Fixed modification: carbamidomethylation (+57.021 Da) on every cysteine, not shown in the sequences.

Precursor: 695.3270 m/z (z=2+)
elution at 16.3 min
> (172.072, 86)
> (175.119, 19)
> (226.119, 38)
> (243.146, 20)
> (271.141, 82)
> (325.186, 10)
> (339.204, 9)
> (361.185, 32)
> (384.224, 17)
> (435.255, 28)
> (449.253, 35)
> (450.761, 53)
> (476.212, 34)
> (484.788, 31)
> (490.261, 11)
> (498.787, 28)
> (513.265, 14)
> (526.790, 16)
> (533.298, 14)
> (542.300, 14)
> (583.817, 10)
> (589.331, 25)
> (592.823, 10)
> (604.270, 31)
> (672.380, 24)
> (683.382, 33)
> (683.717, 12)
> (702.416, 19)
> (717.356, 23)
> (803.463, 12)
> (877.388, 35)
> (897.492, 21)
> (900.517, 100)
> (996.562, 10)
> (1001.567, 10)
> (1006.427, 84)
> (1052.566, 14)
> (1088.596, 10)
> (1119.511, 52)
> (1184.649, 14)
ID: GNVLECLQDGER
Reliability: very high
Modifications: only the fixed ones
Formula: C55H92N18O22S
Error: +2.9 ppm
Backbone bonds with an ion: 9 of 11
Peak labels:
> (172.072, 86) [b2]
> (175.119, 19) [y1]
> (226.119, 38) [?]
> (243.146, 20) [a3]
> (271.141, 82) [b3]
> (325.186, 10) [?]
> (339.204, 9) [?]
> (361.185, 32) [y3]
> (384.224, 17) [b4]
> (435.255, 28) [?]
> (449.253, 35) [?]
> (450.761, 53) [?]
> (476.212, 34) [y4]
> (484.788, 31) [?]
> (490.261, 11) [?]
> (498.787, 28) [?]
> (513.265, 14) [b5]
> (526.790, 16) [?]
> (533.298, 14) [?]
> (542.300, 14) [?]
> (583.817, 10) [?]
> (589.331, 25) [?]
> (592.823, 10) [?]
> (604.270, 31) [y5]
> (672.380, 24) [?]
> (683.382, 33) [?]
> (683.717, 12) [?]
> (702.416, 19) [?]
> (717.356, 23) [y6]
> (803.463, 12) [?]
> (877.388, 35) [y7]
> (897.492, 21) [?]
> (900.517, 100) [?]
> (996.562, 10) [?]
> (1001.567, 10) [?]
> (1006.427, 84) [y8]
> (1052.566, 14) [?]
> (1088.596, 10) [?]
> (1119.511, 52) [y9]
> (1184.649, 14) [?]

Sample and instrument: Protein cleavage by trypsin. Fragmented by HCD.